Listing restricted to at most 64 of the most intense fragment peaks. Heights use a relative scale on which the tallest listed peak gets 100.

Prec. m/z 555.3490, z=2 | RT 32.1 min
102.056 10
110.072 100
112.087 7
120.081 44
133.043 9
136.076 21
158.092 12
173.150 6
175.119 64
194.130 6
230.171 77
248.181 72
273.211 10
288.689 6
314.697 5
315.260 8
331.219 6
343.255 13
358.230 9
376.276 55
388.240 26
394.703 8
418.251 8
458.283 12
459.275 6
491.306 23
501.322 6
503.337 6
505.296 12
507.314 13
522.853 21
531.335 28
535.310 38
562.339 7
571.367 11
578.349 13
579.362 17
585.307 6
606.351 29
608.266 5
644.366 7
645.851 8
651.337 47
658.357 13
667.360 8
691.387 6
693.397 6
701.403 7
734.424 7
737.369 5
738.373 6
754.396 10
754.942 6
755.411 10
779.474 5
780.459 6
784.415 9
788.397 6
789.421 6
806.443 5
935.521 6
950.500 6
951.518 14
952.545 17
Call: [TMT6plex]-TSLPPPLR - highly likely, 90%
Mods: a TMT 6/10/11-plex tag on the N-terminus
Theoretical neutral mass: 1108.6807 Da
Error: +2.4 ppm
Cleavages seen: 4 of 7
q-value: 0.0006
Observed mass: 1108.683 Da
Fragment ions: cleaved tag = 230.17; y1 = 175.12; b3 = 531.34; y5 = 579.36; y1-NH3 = 158.09; b2 = 418.25; y5-NH3 = 562.34; R-NH3 immonium = 112.09; b1 = 331.22; a3 = 503.34; y7 = 779.47

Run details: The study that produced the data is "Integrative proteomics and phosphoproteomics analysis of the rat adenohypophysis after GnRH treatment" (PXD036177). Sample origin: Rattus norvegicus. Sample details: material: adenohypophysis; multiplexed conditions: negative control and GnRH (gonadorelin) treated. Proteins were subjected to digestion with trypsin. Mass spectrometer Q Exactive HF, fragmentation HCD.